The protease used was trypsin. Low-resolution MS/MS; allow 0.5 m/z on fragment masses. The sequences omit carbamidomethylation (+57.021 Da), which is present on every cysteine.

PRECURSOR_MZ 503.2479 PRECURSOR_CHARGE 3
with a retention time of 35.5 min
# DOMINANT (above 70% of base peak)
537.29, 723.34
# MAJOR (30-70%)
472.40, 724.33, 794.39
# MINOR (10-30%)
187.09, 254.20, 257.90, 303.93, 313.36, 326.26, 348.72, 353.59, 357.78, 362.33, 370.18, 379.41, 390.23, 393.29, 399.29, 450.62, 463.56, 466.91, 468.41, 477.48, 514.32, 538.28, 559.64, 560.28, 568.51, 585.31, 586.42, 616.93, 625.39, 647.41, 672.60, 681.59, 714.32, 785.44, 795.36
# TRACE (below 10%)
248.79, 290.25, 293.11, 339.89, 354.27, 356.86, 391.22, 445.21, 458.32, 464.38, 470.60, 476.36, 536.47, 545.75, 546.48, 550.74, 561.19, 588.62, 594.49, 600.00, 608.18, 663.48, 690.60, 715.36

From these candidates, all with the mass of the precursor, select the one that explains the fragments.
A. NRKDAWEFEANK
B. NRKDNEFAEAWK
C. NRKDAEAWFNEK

C, peptide NRKDAEAWFNEK.

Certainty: secure, 99%
Interpreted peaks: {"b4++": 257.90, "b6++": 357.78, "y3+": 390.23, "b7++": 393.29, "b3+": 399.29, "b4+": 514.32, "y4+": 537.29, "y4+ 13C": 538.28, "b5+": 585.31, "b10++": 616.93, "b11++": 681.59, "b6+": 714.32, "b6+ 13C": 715.36, "y5+": 723.34, "y5+ 13C": 724.33, "b7+": 785.44, "y6+": 794.39, "y6+ 13C": 795.36}